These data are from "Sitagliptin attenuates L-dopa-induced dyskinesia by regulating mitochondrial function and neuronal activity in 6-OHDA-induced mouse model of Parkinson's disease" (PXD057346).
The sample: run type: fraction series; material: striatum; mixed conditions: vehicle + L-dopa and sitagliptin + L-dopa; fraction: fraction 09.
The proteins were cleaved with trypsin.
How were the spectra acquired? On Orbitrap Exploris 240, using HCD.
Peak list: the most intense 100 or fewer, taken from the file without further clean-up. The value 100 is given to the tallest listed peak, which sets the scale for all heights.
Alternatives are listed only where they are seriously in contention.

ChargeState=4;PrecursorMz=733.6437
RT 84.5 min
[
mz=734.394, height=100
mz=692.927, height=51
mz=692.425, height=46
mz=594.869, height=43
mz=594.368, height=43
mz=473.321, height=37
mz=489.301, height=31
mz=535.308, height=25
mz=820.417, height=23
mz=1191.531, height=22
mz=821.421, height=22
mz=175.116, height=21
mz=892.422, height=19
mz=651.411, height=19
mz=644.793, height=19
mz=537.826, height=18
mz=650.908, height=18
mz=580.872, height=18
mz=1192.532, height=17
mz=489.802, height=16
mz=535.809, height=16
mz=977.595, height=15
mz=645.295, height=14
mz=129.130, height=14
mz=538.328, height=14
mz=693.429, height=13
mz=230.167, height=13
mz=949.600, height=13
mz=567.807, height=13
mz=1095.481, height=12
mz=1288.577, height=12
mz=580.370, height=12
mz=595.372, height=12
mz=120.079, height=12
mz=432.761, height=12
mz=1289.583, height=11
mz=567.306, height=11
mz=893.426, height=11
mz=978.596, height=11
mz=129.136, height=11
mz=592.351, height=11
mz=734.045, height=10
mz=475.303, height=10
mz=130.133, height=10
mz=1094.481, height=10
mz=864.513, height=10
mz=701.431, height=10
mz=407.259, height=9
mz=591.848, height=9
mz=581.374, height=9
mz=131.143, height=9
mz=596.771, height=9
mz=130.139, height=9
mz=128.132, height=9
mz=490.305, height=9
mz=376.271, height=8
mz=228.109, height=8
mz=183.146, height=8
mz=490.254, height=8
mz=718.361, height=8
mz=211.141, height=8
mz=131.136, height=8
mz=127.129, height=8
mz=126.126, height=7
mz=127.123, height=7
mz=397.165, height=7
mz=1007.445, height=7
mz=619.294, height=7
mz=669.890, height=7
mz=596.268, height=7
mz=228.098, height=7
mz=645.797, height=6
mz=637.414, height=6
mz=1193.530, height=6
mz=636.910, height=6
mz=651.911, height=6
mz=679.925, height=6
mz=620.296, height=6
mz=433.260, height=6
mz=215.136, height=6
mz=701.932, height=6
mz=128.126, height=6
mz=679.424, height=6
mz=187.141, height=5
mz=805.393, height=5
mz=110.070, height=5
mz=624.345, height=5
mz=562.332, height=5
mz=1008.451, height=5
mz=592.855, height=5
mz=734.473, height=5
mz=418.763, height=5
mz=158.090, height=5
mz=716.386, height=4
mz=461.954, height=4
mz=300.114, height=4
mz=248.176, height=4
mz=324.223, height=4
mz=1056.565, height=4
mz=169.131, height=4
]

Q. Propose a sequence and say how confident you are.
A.
- [TMT6plex]-LRVEHLPLLTIEPPSDSSVELSDR	99%

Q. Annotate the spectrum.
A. 110.070 is imm H, 126.126 is reporter ion, 127.123 is reporter ion, 127.129 is reporter ion, 128.126 is reporter ion, 128.132 is reporter ion, 129.130 is reporter ion, 129.136 is reporter ion, 130.133 is reporter ion, 130.139 is reporter ion, 131.136 is reporter ion, 131.143 is reporter ion, 158.090 is y1-NH3, 175.116 is y1, 183.146 is LP-CO internal, 187.141 is LT-CO internal, 211.141 is LP internal, 215.136 is LT internal, 230.167 is cleaved tag, 300.114 is PSD internal, 324.223 is LPL internal, 397.165 is PPSD internal, 432.761 is b5²⁺, 433.260 is b5²⁺ iso1, 489.301 is b6²⁺, 489.802 is b6²⁺ iso1, 490.254 is y4, 490.305 is b6²⁺ iso2, 537.826 is b7²⁺, 538.328 is b7²⁺ iso1, 594.368 is b8²⁺, 594.869 is b8²⁺ iso1, 595.372 is b8²⁺ iso2, 596.268 is y11²⁺, 596.771 is y11²⁺ iso1, 619.294 is y5, 644.793 is y12²⁺, 645.295 is y12²⁺ iso1, 645.797 is y12²⁺ iso2, 650.908 is b9²⁺, 651.411 is b9²⁺ iso1, 651.911 is b9²⁺ iso2, 692.425 is b10-H2O²⁺, 692.927 is b10-H2O²⁺ iso1, 693.429 is b10-H2O²⁺ iso2, 701.431 is b10²⁺, 701.932 is b10²⁺ iso1, 718.361 is y6, 805.393 is y7, 864.513 is b5, 892.422 is y8, 893.426 is y8 iso1, 949.600 is a6, 977.595 is b6, 978.596 is b6 iso1, 1007.445 is y9, 1008.451 is y9 iso1, 1094.481 is y10, 1095.481 is y10 iso1, 1191.531 is y11, 1192.532 is y11 iso1, 1193.530 is y11 iso2, 1288.577 is y12, 1289.583 is y12 iso1

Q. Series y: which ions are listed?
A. y1, y4, y5, y6, y7, y8, y9, y10, y11 and y12.

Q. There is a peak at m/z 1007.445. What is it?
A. m/z 1007.445 is labelled y9, which refers to the last 9 residues (DSSVELSDR), charge 1+.

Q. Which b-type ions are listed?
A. b5, b6, b7, b8, b9 and b10.